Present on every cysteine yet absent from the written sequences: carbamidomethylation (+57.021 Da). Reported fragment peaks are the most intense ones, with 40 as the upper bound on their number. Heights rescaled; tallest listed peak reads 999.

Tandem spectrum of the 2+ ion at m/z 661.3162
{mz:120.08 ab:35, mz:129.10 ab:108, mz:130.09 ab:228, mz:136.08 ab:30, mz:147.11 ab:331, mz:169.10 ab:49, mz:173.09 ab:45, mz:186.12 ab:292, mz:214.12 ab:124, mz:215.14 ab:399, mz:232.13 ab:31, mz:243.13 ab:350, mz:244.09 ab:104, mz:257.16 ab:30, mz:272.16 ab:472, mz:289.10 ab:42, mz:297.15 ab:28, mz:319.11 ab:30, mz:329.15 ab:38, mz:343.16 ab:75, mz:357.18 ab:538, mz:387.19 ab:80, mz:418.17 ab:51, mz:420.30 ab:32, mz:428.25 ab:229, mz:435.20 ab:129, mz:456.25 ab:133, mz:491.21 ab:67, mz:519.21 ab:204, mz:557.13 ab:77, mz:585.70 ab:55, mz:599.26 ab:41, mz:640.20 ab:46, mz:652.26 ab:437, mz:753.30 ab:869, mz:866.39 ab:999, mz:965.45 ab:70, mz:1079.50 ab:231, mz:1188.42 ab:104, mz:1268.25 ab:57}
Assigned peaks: y1+ +K = 147.11, y3+ +CQ = 435.20, y5+ +GC = 652.26, y6+ +T = 753.30, y7+ +L = 866.39, y8+ +V = 965.45, y9+ +N = 1079.50, b2+ +LE = 243.13, b3+ +N = 357.18, b4+ +V = 456.25, y1-H2O+ = 129.10, y1-NH3+ = 130.09, y2-H2O+ = 257.16, y3-NH3+ = 418.17, a2+ = 215.14, a4+ = 428.25, NV-CO internal = 186.12, NV internal = 214.12, EN internal = 244.09, LTG internal = 272.16, CQ internal = 289.10, TGC internal = 319.11, ENV internal = 343.16
Rank 1: LENVLTGCCQK
Posterior probability: 0.99
Competing matches: n/a
Theoretical neutral mass: 1320.6166 Da | Mass error: +0.9 ppm | Cleavages seen: 7 of 10 | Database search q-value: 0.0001 | Species: Plasmodium falciparum

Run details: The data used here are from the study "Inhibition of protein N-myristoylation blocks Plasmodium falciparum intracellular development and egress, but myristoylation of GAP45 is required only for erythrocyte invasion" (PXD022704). The sample was prepared from Plasmodium falciparum 3D7. The sample: strain: 3D7; material: schizont-stage parasites (saponin-lysed infected erythrocytes); treatment: vehicle (DMSO); time: 11 hours labelling, 34 to 45 hours post-invasion; medium: RPMI 1640 with Albumax II; extract: YnMyr-labelled proteins, neutravidin enriched. Digested with trypsin. Instrument used: Q Exactive.